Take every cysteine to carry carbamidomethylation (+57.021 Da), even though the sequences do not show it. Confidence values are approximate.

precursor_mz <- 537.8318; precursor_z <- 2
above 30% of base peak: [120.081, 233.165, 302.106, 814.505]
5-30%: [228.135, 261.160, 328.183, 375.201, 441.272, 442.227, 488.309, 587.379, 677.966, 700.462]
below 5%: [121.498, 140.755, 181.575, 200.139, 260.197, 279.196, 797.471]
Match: FINIVDLLK
Confidence in the match: 0.99
Modified residues: none
Error: +0.5 ppm
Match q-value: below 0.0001
Taxon: Liquorilactobacillus hordei
Order not shown by the fragments: F1-I2, D6-L7, L8-K9
Marked peaks: 260.197 (y2), 488.309 (y4), 587.379 (y5), 700.462 (y6), 814.505 (y7), 261.160 (b2), 375.201 (b3), 233.165 (a2), 200.139 (int IN-CO), 228.135 (int IN), 441.272 (int IVDL), 442.227 (int NIVD), 120.081 (immonium F)

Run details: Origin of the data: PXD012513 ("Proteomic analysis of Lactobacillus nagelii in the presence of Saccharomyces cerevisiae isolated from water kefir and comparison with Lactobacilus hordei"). Conditions of this sample: organism: Liquorilactobacillus hordei; strain: TMW 1.1822; material: whole culture cells; treatment: none (single culture); time: 10 hour; medium: water kefir medium. Enzyme used for proteolysis: trypsin. Instrument: Q Exactive HF, HCD.